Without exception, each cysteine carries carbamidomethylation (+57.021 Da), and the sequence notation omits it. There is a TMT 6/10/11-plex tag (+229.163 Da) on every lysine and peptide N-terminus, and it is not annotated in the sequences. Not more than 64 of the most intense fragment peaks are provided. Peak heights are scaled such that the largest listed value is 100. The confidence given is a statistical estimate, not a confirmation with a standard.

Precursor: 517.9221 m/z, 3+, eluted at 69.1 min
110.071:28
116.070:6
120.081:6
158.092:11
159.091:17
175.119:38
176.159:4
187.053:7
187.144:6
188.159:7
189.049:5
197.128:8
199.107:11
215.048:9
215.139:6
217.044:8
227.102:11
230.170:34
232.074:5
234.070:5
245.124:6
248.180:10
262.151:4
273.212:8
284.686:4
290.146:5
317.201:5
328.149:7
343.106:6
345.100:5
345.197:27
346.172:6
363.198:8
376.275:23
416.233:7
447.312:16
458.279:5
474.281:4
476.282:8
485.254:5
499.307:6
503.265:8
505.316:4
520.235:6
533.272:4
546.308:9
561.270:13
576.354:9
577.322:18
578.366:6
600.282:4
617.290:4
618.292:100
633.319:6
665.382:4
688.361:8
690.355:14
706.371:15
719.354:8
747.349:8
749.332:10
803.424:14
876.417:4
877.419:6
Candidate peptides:
1) N[Deamidated]ASDMPETITSR - 0.99
Monoisotopic mass: 1550.7449 Da | Matched intensity: 53% | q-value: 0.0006 | From protein: Signal peptide peptidase (HM13, Q8TCT9) | Position in protein: 62-73 | Organism: Homo sapiens | Neutral mass: 1550.744 Da
Assignments: 618.29 b(4), 175.12 y(1), 230.17 intact tag, 345.20 b(1), 706.37 y(6), 803.42 y(7), 158.09 y(1)-NH3, 199.11 PE-CO internal, 227.10 PE internal, 749.33 b(5), 688.36 y(6)-H2O, 363.20 y(3), 503.27 b(3), 197.13 TI-H2O internal, 476.28 y(4), 416.23 b(2), 328.15 PET internal, 187.14 TI-CO internal, 346.17 y(3)-NH3, 245.12 y(2)-NH3, 215.14 TI internal, 485.25 b(3)-H2O, 317.20 a(1), 262.15 y(2), 600.28 b(4)-H2O

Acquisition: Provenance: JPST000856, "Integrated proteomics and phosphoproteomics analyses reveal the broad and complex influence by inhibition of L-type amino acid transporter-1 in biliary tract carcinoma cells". The sample is from Homo sapiens. Recorded for this sample: strain: KKU-100; material: biliary tract cancer cells; extract: whole proteome. Protease for the digest: trypsin. The experiment used Q Exactive as its mass spectrometer.